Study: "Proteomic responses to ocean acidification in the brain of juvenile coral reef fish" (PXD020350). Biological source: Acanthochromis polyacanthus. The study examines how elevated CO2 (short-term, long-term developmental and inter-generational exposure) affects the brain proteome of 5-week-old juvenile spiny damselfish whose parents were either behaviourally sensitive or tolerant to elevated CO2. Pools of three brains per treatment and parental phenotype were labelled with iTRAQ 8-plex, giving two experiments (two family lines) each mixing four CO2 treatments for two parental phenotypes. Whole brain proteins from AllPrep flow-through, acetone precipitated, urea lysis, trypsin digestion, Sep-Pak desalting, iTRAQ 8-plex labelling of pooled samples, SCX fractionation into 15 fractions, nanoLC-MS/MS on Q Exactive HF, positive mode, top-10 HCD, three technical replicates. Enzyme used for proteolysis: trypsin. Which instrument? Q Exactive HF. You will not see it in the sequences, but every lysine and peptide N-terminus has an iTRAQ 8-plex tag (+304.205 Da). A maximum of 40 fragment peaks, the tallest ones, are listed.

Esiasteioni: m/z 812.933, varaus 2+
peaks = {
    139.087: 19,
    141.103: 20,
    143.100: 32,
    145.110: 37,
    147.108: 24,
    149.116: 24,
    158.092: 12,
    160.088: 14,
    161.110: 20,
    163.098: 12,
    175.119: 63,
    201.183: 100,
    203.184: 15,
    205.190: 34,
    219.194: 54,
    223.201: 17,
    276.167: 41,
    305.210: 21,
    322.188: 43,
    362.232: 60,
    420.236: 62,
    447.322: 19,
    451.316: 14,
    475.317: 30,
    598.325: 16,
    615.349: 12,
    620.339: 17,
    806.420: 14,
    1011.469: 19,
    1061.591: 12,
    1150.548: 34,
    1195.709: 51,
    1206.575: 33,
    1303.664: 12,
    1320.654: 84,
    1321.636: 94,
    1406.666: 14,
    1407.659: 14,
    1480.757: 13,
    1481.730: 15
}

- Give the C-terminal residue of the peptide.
  Arginine, symbol R.

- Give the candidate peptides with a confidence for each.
  GISQEQLNEFR
Confidence: near certain

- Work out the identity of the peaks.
  175.12 -> y1; 322.19 -> y2; 806.42 -> y6; 1150.55 -> y9; 362.23 -> b1; 475.32 -> b2; 1303.66 -> b9; 158.09 -> y1-NH3; 447.32 -> a2; 305.21 -> cleaved tag

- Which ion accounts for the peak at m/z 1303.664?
  m/z 1303.664 is identified as b9, representing the first 9 residues (GISQEQLNE), charge 1+.

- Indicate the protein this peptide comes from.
  Actinin, alpha 1 (A0A3Q1FEC0), residues 798 to 808 (shared; other genes: 6).

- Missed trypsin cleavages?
  Zero missed sites.